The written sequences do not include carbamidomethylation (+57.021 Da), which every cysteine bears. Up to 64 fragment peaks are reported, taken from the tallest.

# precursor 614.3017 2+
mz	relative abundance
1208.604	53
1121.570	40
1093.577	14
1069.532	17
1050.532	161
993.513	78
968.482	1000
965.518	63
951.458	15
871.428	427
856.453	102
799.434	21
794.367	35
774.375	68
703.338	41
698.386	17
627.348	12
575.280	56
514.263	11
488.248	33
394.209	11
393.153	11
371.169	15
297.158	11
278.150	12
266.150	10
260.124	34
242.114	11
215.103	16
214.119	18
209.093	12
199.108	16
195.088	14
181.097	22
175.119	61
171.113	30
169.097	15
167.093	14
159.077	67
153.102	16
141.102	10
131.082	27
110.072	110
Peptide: SATPPAQSPTDR - secure
Elemental formula: C50H82N16O20; Calculated monoisotopic mass: 1226.5891 Da; Mass error: -0.2 ppm; Cleavages seen: 8 of 11; Protein match: Aminotransferase (SRIMR7_22210, A0ABY3Z8T3); Protein positions: 5-16; Protein's organism: Streptomyces rimosus; Neutral mass: 1226.589 Da; Residues the ladder does not order: S1-A2, P9-D11
Fragment matches:
131.082,a2
141.102,int(PA-CO)
159.077,b2
169.097,int(PA)
171.113,int(TP-CO)
175.119,y1
181.097,int(TP-H2O)
199.108,int(TP)
242.114,b3-H2O
260.124,b3
266.150,int(PPA)
297.158,int(PAQ)
394.209,int(PPAQ)
488.248,y4
575.280,y5
703.338,y6
774.375,y7
871.428,y8
951.458,y9-NH3
968.482,y9
1069.532,y10

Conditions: Species of origin: Streptomyces rimosus subsp. rimosus. The sample: material: cells. Enzymatic digestion was performed using trypsin. Instrument of acquisition: Q Exactive HF. Peaks come from MaxQuant's processed lists, in which most multiply charged fragments are given as 1+.